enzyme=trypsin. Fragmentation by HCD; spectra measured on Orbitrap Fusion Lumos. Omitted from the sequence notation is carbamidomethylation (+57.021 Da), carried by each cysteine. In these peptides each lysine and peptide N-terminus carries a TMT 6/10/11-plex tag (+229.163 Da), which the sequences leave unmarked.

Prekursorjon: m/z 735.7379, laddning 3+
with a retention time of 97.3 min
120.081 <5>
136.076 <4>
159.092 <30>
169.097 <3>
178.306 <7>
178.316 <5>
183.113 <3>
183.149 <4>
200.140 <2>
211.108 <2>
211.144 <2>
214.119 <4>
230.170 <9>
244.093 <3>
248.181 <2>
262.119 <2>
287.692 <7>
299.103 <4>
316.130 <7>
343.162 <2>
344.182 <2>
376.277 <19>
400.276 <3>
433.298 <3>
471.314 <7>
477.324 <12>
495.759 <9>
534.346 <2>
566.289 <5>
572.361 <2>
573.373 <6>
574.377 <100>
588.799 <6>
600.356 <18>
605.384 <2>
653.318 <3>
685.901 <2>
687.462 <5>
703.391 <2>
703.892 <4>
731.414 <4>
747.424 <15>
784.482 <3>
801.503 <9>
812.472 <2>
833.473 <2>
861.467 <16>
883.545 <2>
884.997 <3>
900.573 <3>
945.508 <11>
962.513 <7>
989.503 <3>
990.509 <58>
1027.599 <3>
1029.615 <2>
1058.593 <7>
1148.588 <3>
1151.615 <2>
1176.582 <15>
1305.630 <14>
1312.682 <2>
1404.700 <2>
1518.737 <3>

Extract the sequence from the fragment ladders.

The neutral mass calculated from the precursor m/z 735.7379 and charge 3+ is 2204.192 Da.

From a start of water plus a proton (19.018), the y ions read from the C-terminal end:
y1 376.277: +357.259 = K(+229.16)
y2 477.324: +101.047 = T
y3 574.377: +97.053 = P
y4 687.462: +113.085 = L/I
y5 801.503: +114.041 = N
y6 900.573: +99.070 = V
y7 1029.615: +129.042 = E
The gap from the last y ion to the whole peptide (MH+) is 1175.58, which corresponds to a gap of unknown composition

b ladder, read from the N-terminal end, beginning with a proton (1.007):
b2 400.276: +399.269 = a gap consistent with A + V, or G + L/I, after taking off the terminal +229.16
b3 471.314: +71.038 = A
b4 600.356: +129.042 = E
b5 747.424: +147.068 = F
b6 861.467: +114.043 = N
b7 990.509: +129.042 = E
b8 1176.582: +186.073 = W
b9 1305.630: +129.048 = E
b10 1404.700: +99.070 = V
b11 1518.737: +114.037 = N

That gives {399.269}AEFNEWEVNLPTK; these steps do not settle the rest. L = Leu or Ile.

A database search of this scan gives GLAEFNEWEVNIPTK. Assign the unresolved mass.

399.269 Da is [+229.1629]-GL, whose residues add up to 399.268.
Calculated mass 2204.188 Da; observed 2204.192 Da.

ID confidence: very high
Marked peaks: 376.277 is y(1), 477.324 is y(2), 574.377 is y(3), 287.692 is y(3)^2+, 687.462 is y(4), 801.503 is y(5), 900.573 is y(6), 1029.615 is y(7), 400.276 is b(2), 471.314 is b(3), 600.356 is b(4), 747.424 is b(5), 861.467 is b(6), 990.509 is b(7), 1176.582 is b(8), 1305.630 is b(9), 1404.700 is b(10), 1518.737 is b(11), 784.482 is y(5)-NH3, 883.545 is y(6)-NH3, 572.361 is a(4), 833.473 is a(6), 962.513 is a(7), 1148.588 is a(8), 183.149 is int. IP-CO, 211.144 is int. IP, 214.119 is int. VN, 244.093 is int. NE, 262.119 is int. FN, 316.130 is int. EW, 343.162 is int. EVN, 120.081 is Imm-F, 159.092 is Imm-W, 230.170 is tag ion